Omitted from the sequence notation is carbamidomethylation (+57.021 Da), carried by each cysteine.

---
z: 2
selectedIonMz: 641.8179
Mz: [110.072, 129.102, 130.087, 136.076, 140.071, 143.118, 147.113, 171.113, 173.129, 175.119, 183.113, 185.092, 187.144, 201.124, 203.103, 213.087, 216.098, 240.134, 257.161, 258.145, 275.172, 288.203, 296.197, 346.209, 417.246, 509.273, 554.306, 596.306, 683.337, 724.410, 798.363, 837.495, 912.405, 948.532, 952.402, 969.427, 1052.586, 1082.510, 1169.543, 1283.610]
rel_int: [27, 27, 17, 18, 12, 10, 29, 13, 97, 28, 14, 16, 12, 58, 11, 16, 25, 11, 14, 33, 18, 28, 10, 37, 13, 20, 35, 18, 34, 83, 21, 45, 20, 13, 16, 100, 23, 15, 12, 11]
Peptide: LSIGNDSSYAQK [50%]; alternatively LSLGNDSSYAQK [50%]
Neutral mass: 1281.621 Da
Peaks accounted for, taking the likeliest candidate:
129.102 → y1-H2O
130.087 → y1-NH3
136.076 → imm(Y)
143.118 → internal IG-CO
147.113 → y1
171.113 → internal IG
173.129 → a2
183.113 → b2-H2O
201.124 → b2
257.161 → y2-H2O
258.145 → y2-NH3
275.172 → y2
296.197 → b3-H2O
346.209 → y3
509.273 → y4
596.306 → y5
683.337 → y6
798.363 → y7
912.405 → y8
952.402 → y9-NH3
969.427 → y9
1082.510 → y10
1169.543 → y11

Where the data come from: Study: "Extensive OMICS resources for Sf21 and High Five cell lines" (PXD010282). The study covers Spodoptera frugiperda and Trichoplusia ni. Sample details: strain: Sf21; material: cells; extract: tryptic peptides, high pH reversed-phase prefractionated; method: MaxQuant Andromeda peak list, HCD FTMS. Digestion protease: trypsin. Multiply charged fragments may be listed at their singly charged m/z, since the data were charge-deconvoluted.